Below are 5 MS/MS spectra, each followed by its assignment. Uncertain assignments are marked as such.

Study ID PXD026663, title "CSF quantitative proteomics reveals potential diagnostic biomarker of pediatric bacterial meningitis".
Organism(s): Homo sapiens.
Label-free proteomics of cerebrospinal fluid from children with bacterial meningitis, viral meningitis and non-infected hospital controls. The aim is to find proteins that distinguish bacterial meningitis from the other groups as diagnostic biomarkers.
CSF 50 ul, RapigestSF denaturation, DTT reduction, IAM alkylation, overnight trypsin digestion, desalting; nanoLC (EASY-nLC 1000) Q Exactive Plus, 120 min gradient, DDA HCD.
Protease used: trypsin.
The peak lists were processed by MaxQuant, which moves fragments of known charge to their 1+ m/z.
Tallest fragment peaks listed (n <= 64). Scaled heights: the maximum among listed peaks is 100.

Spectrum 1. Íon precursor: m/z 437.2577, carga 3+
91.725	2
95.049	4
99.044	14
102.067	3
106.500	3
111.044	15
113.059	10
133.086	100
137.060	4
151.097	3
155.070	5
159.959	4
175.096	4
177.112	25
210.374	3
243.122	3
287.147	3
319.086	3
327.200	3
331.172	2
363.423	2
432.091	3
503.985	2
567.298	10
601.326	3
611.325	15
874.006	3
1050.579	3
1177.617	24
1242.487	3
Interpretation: not identified

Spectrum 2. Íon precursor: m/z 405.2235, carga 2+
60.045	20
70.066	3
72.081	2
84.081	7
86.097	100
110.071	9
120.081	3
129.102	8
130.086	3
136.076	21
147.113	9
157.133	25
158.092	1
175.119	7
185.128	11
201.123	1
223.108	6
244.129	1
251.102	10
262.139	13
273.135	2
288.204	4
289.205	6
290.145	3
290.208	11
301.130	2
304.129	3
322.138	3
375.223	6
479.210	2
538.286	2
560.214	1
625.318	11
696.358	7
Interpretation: LASYLDK, probability 0.95
Elemental formula: C37H60N8O12; Precursor error: -0.8 ppm
Peaks accounted for: {"y1": 147.11, "y2": 262.14, "y3": 375.22, "y4": 538.29, "y5": 625.32, "y6": 696.36, "b2": 185.13, "y1-18": 129.10, "y1-17": 130.09, "y2-18": 244.13, "a2": 157.13, "internal SY-28": 223.11, "internal SY": 251.10, "internal ASY-18": 304.13, "internal ASY": 322.14, "internal SYLD": 479.21, "imm. S": 60.05, "imm. K-17": 84.08, "imm. L/I": 86.10, "imm. Y": 136.08}

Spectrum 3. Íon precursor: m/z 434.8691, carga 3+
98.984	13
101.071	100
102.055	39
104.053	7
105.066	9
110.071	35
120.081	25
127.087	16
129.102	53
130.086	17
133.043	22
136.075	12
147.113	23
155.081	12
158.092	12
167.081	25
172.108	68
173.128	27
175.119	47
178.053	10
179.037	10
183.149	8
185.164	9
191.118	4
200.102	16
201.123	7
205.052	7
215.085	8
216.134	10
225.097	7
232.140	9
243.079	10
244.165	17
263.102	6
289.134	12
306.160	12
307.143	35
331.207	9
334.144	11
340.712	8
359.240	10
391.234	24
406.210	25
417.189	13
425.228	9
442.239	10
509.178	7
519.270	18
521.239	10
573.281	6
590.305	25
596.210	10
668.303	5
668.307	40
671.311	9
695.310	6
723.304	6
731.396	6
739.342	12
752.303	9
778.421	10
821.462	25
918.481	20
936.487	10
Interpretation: EMEHSVGVQMR, probability 0.85; or anything else, probability 0.15
Elemental formula: C52H87N17O18S2; Precursor error: -0.1 ppm
Peaks accounted for: {"y1": 175.12, "y2": 306.16, "y5": 590.31, "y1-17": 158.09, "y2-17": 289.13, "y3-17": 417.19, "y5-17": 573.28, "b2-18": 243.08, "b4-18": 509.18, "b5-18": 596.21, "b7-18": 752.30, "a1": 102.06, "imm. Q": 101.07, "imm. M": 104.05, "imm. H": 110.07}

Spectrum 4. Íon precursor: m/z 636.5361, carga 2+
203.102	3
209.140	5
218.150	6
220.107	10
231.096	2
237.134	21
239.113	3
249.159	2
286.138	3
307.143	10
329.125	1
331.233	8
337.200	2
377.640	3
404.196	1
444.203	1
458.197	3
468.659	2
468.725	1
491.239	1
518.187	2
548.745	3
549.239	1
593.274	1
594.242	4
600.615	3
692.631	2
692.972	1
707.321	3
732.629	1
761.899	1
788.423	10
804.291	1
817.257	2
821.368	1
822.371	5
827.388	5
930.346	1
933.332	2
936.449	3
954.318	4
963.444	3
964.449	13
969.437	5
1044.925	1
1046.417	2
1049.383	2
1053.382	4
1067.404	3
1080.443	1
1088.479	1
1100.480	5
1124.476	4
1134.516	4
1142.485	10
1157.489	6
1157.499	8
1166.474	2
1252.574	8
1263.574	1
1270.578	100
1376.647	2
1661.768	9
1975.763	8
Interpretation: no peptide assigned

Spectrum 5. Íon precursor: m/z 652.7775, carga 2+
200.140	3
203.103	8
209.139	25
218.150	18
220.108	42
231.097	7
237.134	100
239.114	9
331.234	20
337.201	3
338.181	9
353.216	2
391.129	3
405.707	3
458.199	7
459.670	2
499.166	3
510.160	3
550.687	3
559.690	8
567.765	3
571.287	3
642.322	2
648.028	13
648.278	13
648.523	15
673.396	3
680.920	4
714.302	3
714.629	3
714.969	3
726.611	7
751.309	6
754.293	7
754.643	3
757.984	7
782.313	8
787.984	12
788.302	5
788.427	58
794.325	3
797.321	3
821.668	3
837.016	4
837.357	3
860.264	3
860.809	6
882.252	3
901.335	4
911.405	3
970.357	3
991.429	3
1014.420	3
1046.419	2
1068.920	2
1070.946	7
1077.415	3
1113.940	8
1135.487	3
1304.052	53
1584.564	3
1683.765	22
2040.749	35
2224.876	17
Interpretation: no reliable match